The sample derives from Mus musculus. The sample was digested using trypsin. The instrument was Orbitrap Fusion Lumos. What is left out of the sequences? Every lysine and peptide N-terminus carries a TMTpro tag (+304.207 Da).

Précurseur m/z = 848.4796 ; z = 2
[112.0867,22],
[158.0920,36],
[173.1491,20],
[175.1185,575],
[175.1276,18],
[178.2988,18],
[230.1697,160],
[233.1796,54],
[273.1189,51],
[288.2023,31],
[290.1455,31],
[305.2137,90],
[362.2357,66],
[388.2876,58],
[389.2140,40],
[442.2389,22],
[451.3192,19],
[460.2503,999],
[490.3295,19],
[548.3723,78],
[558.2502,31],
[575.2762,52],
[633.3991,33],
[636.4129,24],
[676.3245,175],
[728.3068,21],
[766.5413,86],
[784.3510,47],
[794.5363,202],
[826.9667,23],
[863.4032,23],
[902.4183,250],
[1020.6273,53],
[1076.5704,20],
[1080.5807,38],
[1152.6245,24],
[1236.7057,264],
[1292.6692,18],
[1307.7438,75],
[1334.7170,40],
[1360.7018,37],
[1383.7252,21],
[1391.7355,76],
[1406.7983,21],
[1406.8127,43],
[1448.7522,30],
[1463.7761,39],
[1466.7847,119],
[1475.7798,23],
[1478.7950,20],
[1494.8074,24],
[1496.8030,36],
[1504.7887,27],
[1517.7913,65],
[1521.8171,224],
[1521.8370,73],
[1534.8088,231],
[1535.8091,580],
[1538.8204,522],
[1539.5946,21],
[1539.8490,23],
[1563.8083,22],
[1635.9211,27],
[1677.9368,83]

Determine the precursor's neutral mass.
In daltons, 1694.945, from (m/z − 1.00728) × 2.

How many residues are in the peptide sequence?
It contains 10 residues.

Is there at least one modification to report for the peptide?
Nope.

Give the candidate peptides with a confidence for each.
GKPETDAVDR
Reliability: high, 99%

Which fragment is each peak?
[(460.2503, "y4"), (175.1185, "y1"), (1236.7057, "b6"), (902.4183, "y8"), (794.5363, "b2"), (676.3245, "y6"), (305.2137, "whole tag"), (766.5413, "a2"), (1307.7438, "b7"), (1521.8370, "b9"), (362.2357, "b1"), (1020.6273, "b4"), (575.2762, "y5"), (273.1189, "y2-NH3"), (1406.8127, "b8"), (1334.7170, "y9"), (389.2140, "y3"), (158.0920, "y1-NH3"), (558.2502, "y5-NH3"), (290.1455, "y2"), (442.2389, "y4-H2O"), (112.0867, "immonium R-NH3")]

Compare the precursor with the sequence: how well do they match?
The calculated m/z equals 848.4797; accordingly, the error equals -0.1 ppm.